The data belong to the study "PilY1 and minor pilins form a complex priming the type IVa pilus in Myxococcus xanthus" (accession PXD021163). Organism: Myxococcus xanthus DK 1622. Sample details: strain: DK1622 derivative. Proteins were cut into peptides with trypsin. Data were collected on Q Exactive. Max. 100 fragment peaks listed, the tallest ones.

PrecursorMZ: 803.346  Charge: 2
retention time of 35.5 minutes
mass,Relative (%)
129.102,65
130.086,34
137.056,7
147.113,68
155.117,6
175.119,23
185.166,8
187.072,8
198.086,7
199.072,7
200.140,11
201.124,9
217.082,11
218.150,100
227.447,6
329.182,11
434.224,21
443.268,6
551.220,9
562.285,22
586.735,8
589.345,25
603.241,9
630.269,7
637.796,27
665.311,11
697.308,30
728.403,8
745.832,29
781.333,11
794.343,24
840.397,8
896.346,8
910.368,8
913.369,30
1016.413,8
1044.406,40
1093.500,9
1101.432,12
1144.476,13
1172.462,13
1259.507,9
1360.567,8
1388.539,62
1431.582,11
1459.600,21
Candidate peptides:
- DTDRDYFMGASEAK (99%)
Modified residues: none
Elemental formula: C67H100N18O26S
Monoisotopic mass: 1604.6777 Da
Explained intensity: 79%
Backbone bonds with an ion: 12 of 13
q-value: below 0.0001
Taxon: Myxococcus xanthus
Order not fixed by the main ion series: R4-D5
Peak labels: 129.10 y1-H2O | 130.09 y1-NH3 | 147.11 y1 | 199.07 b2-H2O | 200.14 y2-H2O | 201.12 y2-NH3 | 217.08 b2 | 218.15 y2 | 329.18 y3-H2O | 434.22 y4 | 551.22 b9²⁺ | 562.29 y6 | 586.74 b10²⁺ | 603.24 b5 | 637.80 y11²⁺ | 745.83 y13²⁺ | 794.34 p-H2O²⁺ | 840.40 y8 | 896.35 b7-NH3 | 913.37 b7 | 1016.41 a8 | 1044.41 b8 | 1101.43 b9 | 1144.48 a10 | 1172.46 b10 | 1259.51 b11 | 1388.54 b12 | 1431.58 a13 | 1459.60 b13